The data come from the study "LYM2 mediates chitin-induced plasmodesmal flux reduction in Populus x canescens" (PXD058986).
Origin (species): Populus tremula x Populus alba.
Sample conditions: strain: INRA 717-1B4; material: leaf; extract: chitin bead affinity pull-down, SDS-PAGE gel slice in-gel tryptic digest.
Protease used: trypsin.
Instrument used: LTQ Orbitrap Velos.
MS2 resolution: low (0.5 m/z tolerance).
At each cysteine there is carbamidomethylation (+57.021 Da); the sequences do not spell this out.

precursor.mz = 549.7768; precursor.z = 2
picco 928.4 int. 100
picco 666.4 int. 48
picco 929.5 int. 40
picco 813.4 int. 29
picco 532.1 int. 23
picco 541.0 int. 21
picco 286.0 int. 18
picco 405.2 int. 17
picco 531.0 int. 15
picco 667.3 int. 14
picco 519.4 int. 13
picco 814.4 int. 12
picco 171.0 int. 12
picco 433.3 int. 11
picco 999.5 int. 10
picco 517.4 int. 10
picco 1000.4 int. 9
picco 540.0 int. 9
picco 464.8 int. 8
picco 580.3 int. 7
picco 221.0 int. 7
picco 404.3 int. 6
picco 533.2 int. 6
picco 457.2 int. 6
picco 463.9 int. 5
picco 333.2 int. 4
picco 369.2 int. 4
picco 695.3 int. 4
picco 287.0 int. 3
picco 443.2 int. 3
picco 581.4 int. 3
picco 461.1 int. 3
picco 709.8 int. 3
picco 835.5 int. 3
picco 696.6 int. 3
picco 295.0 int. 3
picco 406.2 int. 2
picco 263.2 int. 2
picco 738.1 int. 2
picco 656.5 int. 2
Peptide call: VADFFDASVK - 99%
Calculated mass: 1097.5393 Da | Precursor error: -0.3 ppm | Bond coverage: 7 of 9 | Measured neutral mass: 1097.539 Da | Residues the ladder does not order: S8-K10
Assigned peaks: y3 333.2 | y4 404.3 | y5 519.4 | y6 666.4 | y7 813.4 | y8 928.4 | y8^2+ 464.8 | y9 999.5 | b2 171.0 | b3 286.0 | b4 433.3 | b5 580.3 | b6 695.3 | a4 405.2 | precursor-H2O^2+ 541.0 | b5 iso1 581.4 | y6 iso1 667.3 | y7 iso1 814.4 | y8 iso1 929.5